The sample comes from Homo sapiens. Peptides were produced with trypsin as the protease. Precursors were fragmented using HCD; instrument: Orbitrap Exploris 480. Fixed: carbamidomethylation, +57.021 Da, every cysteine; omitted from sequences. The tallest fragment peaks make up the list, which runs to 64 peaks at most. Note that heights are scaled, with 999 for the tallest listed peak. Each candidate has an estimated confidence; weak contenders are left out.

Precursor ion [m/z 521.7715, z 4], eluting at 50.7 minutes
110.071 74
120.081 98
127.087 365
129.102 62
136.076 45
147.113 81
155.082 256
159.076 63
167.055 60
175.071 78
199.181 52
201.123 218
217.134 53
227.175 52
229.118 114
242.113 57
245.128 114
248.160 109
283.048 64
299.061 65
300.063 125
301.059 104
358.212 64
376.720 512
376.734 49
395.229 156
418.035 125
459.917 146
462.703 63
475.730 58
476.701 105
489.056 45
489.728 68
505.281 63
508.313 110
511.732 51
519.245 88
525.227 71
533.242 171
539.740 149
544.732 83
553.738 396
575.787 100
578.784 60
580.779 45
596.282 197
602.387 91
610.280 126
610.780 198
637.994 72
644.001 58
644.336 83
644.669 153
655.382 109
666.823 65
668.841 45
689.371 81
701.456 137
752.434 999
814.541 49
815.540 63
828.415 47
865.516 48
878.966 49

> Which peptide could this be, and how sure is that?
#1 GPSSEAM(+15.99)HVGHLIPFIFTK - 99%

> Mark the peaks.
imm H 110.071
imm F 120.081
a2 127.087
y1-H2O 129.102
y1 147.113
b2 155.082
int(SS) 175.071
int(LI-CO) 199.181
int(PF-CO) 217.134
int(LI) 227.175
b3 242.113
int(PF) 245.128
y2 248.160
int(IPF) 358.212
y6++ 376.720
y3 395.229
int(PFIF) 505.281
y4 508.313
b11-H2O++ 544.732
b11++ 553.738
b12++ 610.280
y17+++ 644.001
y17+++ iso1 644.336
y17+++ iso2 644.669
y5 655.382
b13++ 666.823
y6 752.434
y7 865.516

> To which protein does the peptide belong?
Tryptophan--tRNA ligase, cytoplasmic (WARS1, P23381), residues 163 to 181.